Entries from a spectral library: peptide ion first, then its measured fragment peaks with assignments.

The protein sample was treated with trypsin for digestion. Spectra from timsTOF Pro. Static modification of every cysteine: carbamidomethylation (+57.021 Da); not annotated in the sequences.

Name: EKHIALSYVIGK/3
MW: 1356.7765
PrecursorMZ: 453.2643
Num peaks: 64
204.130 18
229.095 16
231.123 26
240.131 22 b2-H2O
251.100 29
251.148 32
284.158 16
293.203 18
317.216 100 y3
321.133 19
323.191 20
333.203 16
337.196 17
349.197 14
350.167 29
352.214 16
361.228 18
365.188 37
377.194 64 b3-H2O
377.216 15
388.199 15
390.228 16 b7²⁺
391.651 28
395.205 55 b3
409.702 20
415.207 16
416.058 16
417.289 14
435.274 19 HIAL internal
436.221 16
448.225 52
450.279 16 KHIA internal
458.719 19
462.284 34
463.267 51
463.282 19
465.243 17
466.242 24
471.231 23
490.280 28 b4-H2O
494.229 18
497.365 19
507.308 16
508.289 15 b4
513.243 17
527.215 15
534.297 19
534.328 15
547.300 17
548.252 20
551.345 19
561.310 89 b5-H2O
579.325 63 b5
579.348 47 y5
612.310 14
627.277 20
664.411 17
666.384 82 y6
681.386 26
697.369 17
744.433 19
761.421 38 b7-H2O
761.449 19 y7-H2O
1100.643 49 y10
Estimated confidence: 99%

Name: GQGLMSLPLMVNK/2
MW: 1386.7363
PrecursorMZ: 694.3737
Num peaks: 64
217.059 3
243.108 11 b3
293.158 8
299.108 3
311.170 9
321.157 4
328.194 23
328.217 4
339.163 5 b4-NH3
342.183 6 PLM internal
345.157 3 MVN internal
345.167 5
360.220 5 y3
377.199 5
379.251 5
392.160 4
394.215 6
426.213 4
429.223 3
441.251 9 PLMV internal
442.209 4
443.215 11
443.228 4
459.237 8
474.291 7
491.260 5 y4
514.300 4
516.696 4
524.291 6
526.333 4
528.263 5
542.298 7
555.289 6 PLMVN internal
556.304 9
564.670 4
566.331 3
571.362 3
575.306 4
582.242 5
604.343 4 y5
618.801 4
624.357 5
641.331 10
641.360 4
652.308 4
655.327 6
657.854 4
660.348 5
669.315 9
672.764 4
677.360 6
685.849 12 prec-NH3²⁺
701.396 100 y6
703.413 6
715.334 5
814.479 23 y7
831.494 4
901.513 76 y8
1032.555 50 y9
1033.388 5
1145.639 10 y10
1202.666 11 y11
1387.619 13
1389.746 9
Estimated confidence: 99%

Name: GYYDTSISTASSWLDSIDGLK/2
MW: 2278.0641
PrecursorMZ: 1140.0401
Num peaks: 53
317.219 2 y3
380.144 1 YDT internal
384.152 1 b3
432.241 6 y4
499.183 5 b4
545.326 2 y5
556.207 1
572.234 3 a5
582.214 1 b5-H2O
600.228 3 b5
601.231 4
601.260 1
632.357 7 y6
651.230 2
659.266 2 a6
669.251 8 b6-H2O
680.288 2
687.261 7 b6
738.321 2
747.386 9 y7
754.332 3
764.312 5
772.356 4
782.334 17 b7-H2O
800.343 9 b7
839.322 2
860.467 9 y8
869.369 8 b8-H2O
887.375 2 b8
889.384 3
953.406 2
970.416 3 b9-H2O
970.459 1
1021.986 1
1041.451 4 b10-H2O
1046.556 3 y9
1059.459 5 b10
1133.586 5 y10
1148.503 2
1220.613 13 y11
1291.652 3 y12
1292.651 4 y12 M+1
1392.699 7 y13
1479.728 14 y14
1592.828 2 y15
1896.926 2
2058.985 5 y19
2243.037 9
2260.174 1
2261.055 17
2277.161 6
2279.065 100 prec
3418.760 5
Estimated confidence: 99%